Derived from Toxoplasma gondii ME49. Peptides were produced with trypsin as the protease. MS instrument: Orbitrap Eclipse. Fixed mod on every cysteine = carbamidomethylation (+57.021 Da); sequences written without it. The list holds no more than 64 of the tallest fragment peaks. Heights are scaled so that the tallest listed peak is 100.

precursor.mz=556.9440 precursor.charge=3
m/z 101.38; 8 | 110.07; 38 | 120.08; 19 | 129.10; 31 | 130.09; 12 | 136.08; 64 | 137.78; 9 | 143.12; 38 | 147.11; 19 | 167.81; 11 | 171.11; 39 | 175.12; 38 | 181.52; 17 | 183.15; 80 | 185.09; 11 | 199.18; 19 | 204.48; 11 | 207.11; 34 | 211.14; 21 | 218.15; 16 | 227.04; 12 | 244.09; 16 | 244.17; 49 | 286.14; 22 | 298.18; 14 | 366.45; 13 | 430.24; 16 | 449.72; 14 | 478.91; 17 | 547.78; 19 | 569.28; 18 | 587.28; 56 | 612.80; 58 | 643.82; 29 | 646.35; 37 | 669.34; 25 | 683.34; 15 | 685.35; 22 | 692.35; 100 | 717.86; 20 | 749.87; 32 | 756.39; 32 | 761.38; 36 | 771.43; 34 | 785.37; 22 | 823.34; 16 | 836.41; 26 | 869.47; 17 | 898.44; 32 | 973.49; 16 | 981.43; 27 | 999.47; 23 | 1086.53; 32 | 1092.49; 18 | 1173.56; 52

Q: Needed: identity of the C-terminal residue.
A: Arginine, R.

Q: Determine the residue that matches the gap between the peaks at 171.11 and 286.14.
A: That is a gap of 115.03, so it matches aspartate (D) (residue mass 115.03).

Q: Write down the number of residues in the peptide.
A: Residue count: 16.

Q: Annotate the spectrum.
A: y1 = 175.12, y6 = 646.35, y7 = 761.38, y8 = 898.44, y8(2+) = 449.72, y9 = 999.47, y10 = 1086.53, y11 = 1173.56, y11(2+) = 587.28, y12(2+) = 643.82, y13(2+) = 692.35, y14(2+) = 749.87, y15(2+) = 785.37, b2 = 171.11, b3 = 286.14, y13-H2O(2+) = 683.34, a2 = 143.12, int(PL-CO) = 183.15, int(PL) = 211.14, int(PLS) = 298.18, imm(H) = 110.07

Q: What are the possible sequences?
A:
#1 VADPLSSTHDAEGLTR (confidence 99%)

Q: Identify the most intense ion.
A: m/z: 692.35 | Ion: y13(2+) | Description: the last 13 residues (PLSSTHDAEGLTR), charge 2+

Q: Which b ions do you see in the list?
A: b2 and b3.

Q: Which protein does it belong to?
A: C2 domain-containing protein (TGME49_269990, S8G9G7), residues 372 to 387.